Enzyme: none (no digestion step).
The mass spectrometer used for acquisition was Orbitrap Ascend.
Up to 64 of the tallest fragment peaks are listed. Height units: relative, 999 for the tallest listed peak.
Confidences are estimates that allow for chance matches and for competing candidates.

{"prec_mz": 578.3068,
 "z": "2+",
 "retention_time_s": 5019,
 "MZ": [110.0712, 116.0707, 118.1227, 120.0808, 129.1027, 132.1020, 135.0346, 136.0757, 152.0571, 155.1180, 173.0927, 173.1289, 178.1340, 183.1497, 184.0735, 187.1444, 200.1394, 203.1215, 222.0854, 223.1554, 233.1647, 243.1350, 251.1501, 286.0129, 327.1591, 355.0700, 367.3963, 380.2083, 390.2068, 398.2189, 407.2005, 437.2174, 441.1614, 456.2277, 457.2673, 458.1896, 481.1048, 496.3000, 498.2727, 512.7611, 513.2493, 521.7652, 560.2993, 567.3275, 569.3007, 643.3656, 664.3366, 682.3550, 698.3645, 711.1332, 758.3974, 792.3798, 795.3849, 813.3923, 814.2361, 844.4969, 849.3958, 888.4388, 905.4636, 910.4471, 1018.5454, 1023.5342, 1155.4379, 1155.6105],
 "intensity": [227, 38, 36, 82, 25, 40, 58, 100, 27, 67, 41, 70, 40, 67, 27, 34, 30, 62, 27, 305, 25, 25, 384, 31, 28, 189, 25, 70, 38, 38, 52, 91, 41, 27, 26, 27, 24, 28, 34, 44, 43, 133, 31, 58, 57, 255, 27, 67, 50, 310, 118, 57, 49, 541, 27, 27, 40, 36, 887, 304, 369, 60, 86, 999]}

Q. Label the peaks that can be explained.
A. 110.0712 immonium H; 120.0808 immonium F; 132.1020 y1; 223.1554 a2; 251.1501 b2; 380.2083 b3-H2O; 398.2189 b3; 496.3000 y4; 512.7611 b8 2+; 513.2493 b4; 569.3007 precursor-H2O 2+; 643.3656 y5; 758.3974 y6; 888.4388 y7-NH3; 905.4636 y7; 1018.5454 y8; 1155.6105 precursor

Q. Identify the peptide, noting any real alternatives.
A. HLFDFAHRL (99%)

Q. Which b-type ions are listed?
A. b2, b3, b4 and b8.

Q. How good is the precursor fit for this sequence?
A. Calculated m/z: 578.3065; error: +0.5 ppm.